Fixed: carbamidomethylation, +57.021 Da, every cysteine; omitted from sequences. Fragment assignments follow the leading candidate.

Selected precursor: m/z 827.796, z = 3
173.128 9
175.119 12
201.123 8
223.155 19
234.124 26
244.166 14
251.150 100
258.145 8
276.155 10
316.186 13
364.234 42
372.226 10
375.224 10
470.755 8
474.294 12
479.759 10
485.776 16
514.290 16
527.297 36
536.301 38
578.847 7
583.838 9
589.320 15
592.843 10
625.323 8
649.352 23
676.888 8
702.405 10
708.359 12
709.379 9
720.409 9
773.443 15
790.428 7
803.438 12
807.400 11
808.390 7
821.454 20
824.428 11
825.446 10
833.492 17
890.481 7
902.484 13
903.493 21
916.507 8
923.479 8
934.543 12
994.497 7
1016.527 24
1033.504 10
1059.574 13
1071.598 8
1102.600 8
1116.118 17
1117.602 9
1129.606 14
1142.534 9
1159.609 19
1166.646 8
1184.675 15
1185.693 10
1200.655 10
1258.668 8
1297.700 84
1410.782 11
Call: no confident match

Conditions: Peptides were generated by digestion with trypsin. Fragmentation was carried out by HCD, with Q Exactive HF-X as the instrument.